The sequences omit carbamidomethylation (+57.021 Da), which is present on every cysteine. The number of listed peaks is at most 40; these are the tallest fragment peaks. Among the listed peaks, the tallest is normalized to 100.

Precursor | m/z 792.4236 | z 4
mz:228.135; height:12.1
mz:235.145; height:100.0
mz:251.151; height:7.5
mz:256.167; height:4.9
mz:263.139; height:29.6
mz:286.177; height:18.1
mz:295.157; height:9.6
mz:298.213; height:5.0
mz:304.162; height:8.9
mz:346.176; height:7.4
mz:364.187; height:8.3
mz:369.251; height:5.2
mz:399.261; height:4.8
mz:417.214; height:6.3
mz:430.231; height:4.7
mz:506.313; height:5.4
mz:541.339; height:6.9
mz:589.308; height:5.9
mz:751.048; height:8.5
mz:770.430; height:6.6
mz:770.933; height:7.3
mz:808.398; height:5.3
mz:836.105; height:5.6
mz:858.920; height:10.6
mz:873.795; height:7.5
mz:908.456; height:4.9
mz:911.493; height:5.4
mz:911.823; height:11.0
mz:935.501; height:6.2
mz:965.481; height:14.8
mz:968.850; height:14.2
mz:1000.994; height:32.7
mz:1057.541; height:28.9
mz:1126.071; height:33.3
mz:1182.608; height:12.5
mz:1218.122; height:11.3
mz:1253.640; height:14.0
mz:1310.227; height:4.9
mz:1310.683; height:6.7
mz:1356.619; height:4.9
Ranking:
1. YVTALLAALHLANVTSLQQQQQADREER, 99%
Monoisotopic mass: 3165.6531 Da; Mass error: +3.9 ppm; Intensity explained: 88%; Backbone bonds with an ion: 16 of 27; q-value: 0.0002; Source protein: Lipid storage droplets surface-binding protein 2 (100270785, A0A8R2G7F3); Protein positions: 237-264; Observed mass: 3165.665 Da
Interpreted peaks:
mz,ion
235.145,a2+
251.151,int(LH)
256.167,int(LAA)
263.139,b2+
286.177,int(TAL)
295.157,y4++
298.213,int(ALL)
304.162,y2+
346.176,b3-H2O+
364.187,b3+
369.251,int(ALLA)
399.261,int(TALL)
417.214,b4-H2O+
430.231,int(TSLQ)
589.308,y4+
751.048,y19+++
808.398,y13++
836.105,y22+++
858.920,y14++
873.795,y23+++
908.456,y15++
911.493,y24+++
911.823,y24+++ iso1
965.481,y16++
968.850,y26+++
1000.994,y17++
1057.541,y18++
1126.071,y19++
1182.608,y20++
1218.122,y21++
1253.640,y22++

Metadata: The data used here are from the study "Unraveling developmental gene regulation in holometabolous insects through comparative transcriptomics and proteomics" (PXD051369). Source species: Bombyx mori. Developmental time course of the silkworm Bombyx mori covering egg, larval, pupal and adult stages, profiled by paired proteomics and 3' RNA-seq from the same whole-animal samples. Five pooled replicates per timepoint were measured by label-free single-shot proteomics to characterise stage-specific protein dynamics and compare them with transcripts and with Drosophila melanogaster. Sample conditions: material: whole animal; time: egg, freshly laid (white); stage: egg. The protein sample was treated with trypsin for digestion. The instrument was Orbitrap Exploris 480, and the fragmentation method was HCD.